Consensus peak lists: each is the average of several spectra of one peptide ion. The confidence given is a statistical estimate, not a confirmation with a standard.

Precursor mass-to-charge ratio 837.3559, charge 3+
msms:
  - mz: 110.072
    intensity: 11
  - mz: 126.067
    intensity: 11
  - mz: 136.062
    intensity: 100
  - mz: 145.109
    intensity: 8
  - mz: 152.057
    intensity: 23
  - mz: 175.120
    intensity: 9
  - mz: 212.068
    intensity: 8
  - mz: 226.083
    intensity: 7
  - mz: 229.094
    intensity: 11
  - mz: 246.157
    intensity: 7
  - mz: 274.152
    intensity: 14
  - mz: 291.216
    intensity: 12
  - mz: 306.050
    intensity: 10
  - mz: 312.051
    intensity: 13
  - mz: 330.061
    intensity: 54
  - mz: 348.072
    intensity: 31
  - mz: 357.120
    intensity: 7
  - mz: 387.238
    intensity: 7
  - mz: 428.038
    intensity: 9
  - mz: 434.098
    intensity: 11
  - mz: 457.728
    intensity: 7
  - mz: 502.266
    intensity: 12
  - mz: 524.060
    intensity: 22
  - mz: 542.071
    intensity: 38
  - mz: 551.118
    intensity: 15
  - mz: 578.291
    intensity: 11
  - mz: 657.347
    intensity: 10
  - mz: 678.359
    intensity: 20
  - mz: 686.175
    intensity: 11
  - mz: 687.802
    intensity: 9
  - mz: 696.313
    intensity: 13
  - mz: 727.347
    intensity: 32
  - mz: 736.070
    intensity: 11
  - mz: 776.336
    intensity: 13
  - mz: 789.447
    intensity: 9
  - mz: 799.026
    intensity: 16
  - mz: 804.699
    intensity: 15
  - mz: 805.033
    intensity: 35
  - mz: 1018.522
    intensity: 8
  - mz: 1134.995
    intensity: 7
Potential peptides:
- [iTRAQ4plex]-EIDS[Phospho]NDDNNNHNDNNNK[iTRAQ4plex]R | 90%
Backbone bonds with an ion: 7 of 17
Order not shown by the fragments: S4-N10, N12-D13, N14-K17
Fragment assignments:
prec-98^3 M+1 805.03
prec-98^3 804.70
b1 274.15
b3 502.27
imm. H 110.07
y8^2 578.29
y5 789.45
y1 175.12
whole tag 145.11
y7 1018.52
b2 387.24
a1 246.16

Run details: Organism of origin: Plasmodium falciparum. The peptide ions were fragmented by HCD.